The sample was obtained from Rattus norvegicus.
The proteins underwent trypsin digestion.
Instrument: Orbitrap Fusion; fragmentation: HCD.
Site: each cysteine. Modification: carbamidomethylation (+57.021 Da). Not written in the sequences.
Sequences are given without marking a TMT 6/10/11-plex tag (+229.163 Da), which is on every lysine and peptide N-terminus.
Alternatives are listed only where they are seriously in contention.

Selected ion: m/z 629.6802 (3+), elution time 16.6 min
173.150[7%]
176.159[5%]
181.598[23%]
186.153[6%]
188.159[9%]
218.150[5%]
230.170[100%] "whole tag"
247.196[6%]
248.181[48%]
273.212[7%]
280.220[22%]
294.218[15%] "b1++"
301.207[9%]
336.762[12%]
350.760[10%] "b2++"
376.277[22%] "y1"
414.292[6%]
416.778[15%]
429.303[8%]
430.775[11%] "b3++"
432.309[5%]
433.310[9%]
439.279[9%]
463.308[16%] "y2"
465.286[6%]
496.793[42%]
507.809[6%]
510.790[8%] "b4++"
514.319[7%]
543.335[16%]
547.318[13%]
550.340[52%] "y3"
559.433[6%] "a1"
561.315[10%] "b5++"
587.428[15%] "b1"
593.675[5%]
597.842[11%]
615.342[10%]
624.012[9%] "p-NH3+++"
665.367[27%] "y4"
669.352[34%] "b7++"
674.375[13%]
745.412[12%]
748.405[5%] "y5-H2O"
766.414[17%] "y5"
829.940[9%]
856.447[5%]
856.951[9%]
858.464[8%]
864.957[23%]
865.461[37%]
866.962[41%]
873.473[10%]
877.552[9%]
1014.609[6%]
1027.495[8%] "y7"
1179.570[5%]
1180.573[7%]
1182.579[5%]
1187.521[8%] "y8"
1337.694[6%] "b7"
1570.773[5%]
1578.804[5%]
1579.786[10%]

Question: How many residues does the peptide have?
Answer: Peptide length = 10 residues.

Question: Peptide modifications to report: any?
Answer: No modifications to list.

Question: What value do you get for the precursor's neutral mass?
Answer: Multiplying (m/z − 1.00728) by 3 gives a neutral mass of 1886.019 Da.

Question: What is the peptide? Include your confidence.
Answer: KLCCTTDSSK
Posterior probability: 0.99
Close rivals: none in contention

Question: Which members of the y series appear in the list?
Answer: y1, y2, y3, y4, y5, y7 and y8.

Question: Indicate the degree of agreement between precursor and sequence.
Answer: Calculation gives m/z 629.6809, hence an error of -1.2 ppm.

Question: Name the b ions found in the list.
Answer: b1, b2, b3, b4, b5 and b7.